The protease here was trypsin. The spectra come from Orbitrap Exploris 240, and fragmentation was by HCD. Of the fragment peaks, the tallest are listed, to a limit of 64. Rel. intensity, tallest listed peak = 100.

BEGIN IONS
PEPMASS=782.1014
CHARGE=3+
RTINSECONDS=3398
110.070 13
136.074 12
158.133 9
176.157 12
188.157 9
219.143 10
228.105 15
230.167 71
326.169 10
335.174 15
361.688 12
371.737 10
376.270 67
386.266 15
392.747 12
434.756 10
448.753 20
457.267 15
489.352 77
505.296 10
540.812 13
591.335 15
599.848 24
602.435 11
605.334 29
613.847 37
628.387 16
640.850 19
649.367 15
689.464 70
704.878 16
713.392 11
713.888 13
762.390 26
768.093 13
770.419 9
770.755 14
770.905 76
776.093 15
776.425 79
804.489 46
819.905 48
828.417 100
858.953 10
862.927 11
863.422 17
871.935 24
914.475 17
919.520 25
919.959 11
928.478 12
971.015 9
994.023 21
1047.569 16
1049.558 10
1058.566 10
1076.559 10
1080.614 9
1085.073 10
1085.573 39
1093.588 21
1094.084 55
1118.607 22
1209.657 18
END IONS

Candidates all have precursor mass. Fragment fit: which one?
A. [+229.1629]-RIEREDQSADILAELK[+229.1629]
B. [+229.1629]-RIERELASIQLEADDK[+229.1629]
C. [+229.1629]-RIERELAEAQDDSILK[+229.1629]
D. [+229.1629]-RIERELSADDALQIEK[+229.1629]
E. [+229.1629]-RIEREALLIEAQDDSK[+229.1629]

It is C, [+229.1629]-RIERELAEAQDDSILK[+229.1629]. Matched b and y ions per candidate: 8 for A, 7 for B, 20 for C, 6 for D and 6 for E.

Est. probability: 99%
Marked peaks: 230.167 is whole tag; 376.270 is y1; 386.266 is b1; 392.747 is b4++; 448.753 is b5-NH3++; 457.267 is b5++; 489.352 is y2; 505.296 is b6-NH3++; 540.812 is b7-NH3++; 602.435 is y3; 605.334 is b8-NH3++; 613.847 is b8++; 628.387 is b3; 640.850 is b9-NH3++; 649.367 is b9++; 689.464 is y4; 704.878 is b10-NH3++; 713.392 is b10++; 713.888 is b10++ isotope; 762.390 is b11-NH3++; 770.905 is b11++; 776.093 is prec-H2O+++; 776.425 is prec-NH3+++; 804.489 is y5; 819.905 is b12-NH3++; 828.417 is b12++; 858.953 is y13++; 862.927 is b13-H2O++; 863.422 is b13-NH3++; 871.935 is b13++; 914.475 is y14-H2O++; 919.520 is y6; 919.959 is b14-NH3++; 928.478 is b14++; 971.015 is y15-H2O++; 1047.569 is y7; 1080.614 is b7-NH3; 1118.607 is y8; 1209.657 is b8-NH3